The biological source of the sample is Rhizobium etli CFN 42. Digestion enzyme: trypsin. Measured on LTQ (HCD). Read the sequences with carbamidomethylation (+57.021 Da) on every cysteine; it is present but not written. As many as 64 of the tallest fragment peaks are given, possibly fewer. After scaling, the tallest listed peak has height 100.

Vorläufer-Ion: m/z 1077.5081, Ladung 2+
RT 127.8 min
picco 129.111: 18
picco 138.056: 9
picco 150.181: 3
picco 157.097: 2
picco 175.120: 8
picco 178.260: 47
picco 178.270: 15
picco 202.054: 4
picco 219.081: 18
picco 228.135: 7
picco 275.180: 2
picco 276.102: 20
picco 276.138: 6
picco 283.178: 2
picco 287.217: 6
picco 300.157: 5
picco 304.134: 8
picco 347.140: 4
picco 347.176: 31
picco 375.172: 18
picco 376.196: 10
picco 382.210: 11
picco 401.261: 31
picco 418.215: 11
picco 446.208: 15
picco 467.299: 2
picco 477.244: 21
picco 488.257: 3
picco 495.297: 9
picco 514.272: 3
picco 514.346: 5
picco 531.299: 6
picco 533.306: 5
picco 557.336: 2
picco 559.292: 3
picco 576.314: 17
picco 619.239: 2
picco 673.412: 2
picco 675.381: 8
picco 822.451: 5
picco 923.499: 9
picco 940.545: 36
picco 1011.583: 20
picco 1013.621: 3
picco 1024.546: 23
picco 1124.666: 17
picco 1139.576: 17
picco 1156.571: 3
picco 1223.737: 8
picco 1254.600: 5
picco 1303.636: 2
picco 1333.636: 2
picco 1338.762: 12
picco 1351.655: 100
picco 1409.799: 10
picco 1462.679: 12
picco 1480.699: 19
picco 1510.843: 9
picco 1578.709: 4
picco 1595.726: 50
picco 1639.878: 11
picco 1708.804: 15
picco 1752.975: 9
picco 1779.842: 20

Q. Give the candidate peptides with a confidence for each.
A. AM[Oxidation]GVAIDEPDDTTFVVTGSGR
How sure: 0.99

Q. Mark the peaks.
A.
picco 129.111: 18 [?]
picco 138.056: 9 [?]
picco 150.181: 3 [?]
picco 157.097: 2 [GV internal]
picco 175.120: 8 [y1]
picco 178.260: 47 [?]
picco 178.270: 15 [?]
picco 202.054: 4 [?]
picco 219.081: 18 [b2]
picco 228.135: 7 [GVA internal]
picco 275.180: 2 [?]
picco 276.102: 20 [b3]
picco 276.138: 6 [?]
picco 283.178: 2 [?]
picco 287.217: 6 [?]
picco 300.157: 5 [AID internal]
picco 304.134: 8 [M[Oxidation]GV internal]
picco 347.140: 4 [?]
picco 347.176: 31 [a4]
picco 375.172: 18 [b4]
picco 376.196: 10 [y4]
picco 382.210: 11 [b5-CH4SO]
picco 401.261: 31 [?]
picco 418.215: 11 [a5]
picco 446.208: 15 [b5]
picco 467.299: 2 [?]
picco 477.244: 21 [y5]
picco 488.257: 3 [?]
picco 495.297: 9 [b6-CH4SO]
picco 514.272: 3 [?]
picco 514.346: 5 [?]
picco 531.299: 6 [a6]
picco 533.306: 5 [?]
picco 557.336: 2 [?]
picco 559.292: 3 [b6]
picco 576.314: 17 [y6]
picco 619.239: 2 [?]
picco 673.412: 2 [?]
picco 675.381: 8 [y7]
picco 822.451: 5 [y8]
picco 923.499: 9 [y9]
picco 940.545: 36 [?]
picco 1011.583: 20 [?]
picco 1013.621: 3 [?]
picco 1024.546: 23 [y10]
picco 1124.666: 17 [?]
picco 1139.576: 17 [y11]
picco 1156.571: 3 [?]
picco 1223.737: 8 [?]
picco 1254.600: 5 [y12]
picco 1303.636: 2 [?]
picco 1333.636: 2 [y13-H2O]
picco 1338.762: 12 [?]
picco 1351.655: 100 [y13]
picco 1409.799: 10 [?]
picco 1462.679: 12 [y14-H2O]
picco 1480.699: 19 [y14]
picco 1510.843: 9 [?]
picco 1578.709: 4 [b15]
picco 1595.726: 50 [y15]
picco 1639.878: 11 [?]
picco 1708.804: 15 [y16]
picco 1752.975: 9 [?]
picco 1779.842: 20 [y17]